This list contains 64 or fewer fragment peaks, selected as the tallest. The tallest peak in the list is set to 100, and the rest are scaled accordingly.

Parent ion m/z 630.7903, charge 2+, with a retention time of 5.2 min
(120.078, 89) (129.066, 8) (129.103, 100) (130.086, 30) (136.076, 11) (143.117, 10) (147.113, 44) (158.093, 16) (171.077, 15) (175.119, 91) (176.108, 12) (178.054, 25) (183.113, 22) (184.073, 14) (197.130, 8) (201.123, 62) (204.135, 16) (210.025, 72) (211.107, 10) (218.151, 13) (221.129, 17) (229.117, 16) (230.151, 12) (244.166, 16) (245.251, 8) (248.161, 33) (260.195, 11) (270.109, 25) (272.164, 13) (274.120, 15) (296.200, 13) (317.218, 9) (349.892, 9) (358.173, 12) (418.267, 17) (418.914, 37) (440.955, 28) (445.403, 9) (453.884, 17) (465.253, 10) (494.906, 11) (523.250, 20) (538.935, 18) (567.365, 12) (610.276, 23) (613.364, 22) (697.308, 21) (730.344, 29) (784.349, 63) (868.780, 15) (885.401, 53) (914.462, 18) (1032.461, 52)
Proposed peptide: EVFTSSSSSSSR
Posterior probability: 99%
Molecular formula: C50H81N15O23
Share of listed intensity explained: 39%
Species: Homo sapiens
Observed mass: 1259.566 Da
Stretches of unproven order: E1-V2
Matched peaks: 120.078 [F immonium], 158.093 [y1-NH3+], 175.119 [y1+], 201.123 [a2+], 211.107 [b2-H2O+], 229.117 [b2+], 358.173 [b3-H2O+], 523.250 [y5+], 610.276 [y6+], 697.308 [y7+], 784.349 [y8+], 885.401 [y9+], 1032.461 [y10+]

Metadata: The sample was prepared from Candidatus Methylomirabilis lanthanidiphila. The study asks what gives Methylomirabilis lanthanidiphila its polygonal cell shape and identifies its surface layer (S-layer) protein. S-layer patches were enriched from an anaerobic methane-oxidizing bioreactor enrichment culture by SDS boiling and ultracentrifugation, then digested in solution and analysed by shotgun proteomics, including a check for glycosylation. Conditions of this sample: material: enriched S-layer patches from bioreactor enrichment culture; medium: nitrite mineral medium with methane; extract: S-layer enrichment (SDS boiling, ultracentrifugation). Proteolysis was carried out with trypsin. What were the spectra measured on? Q Exactive.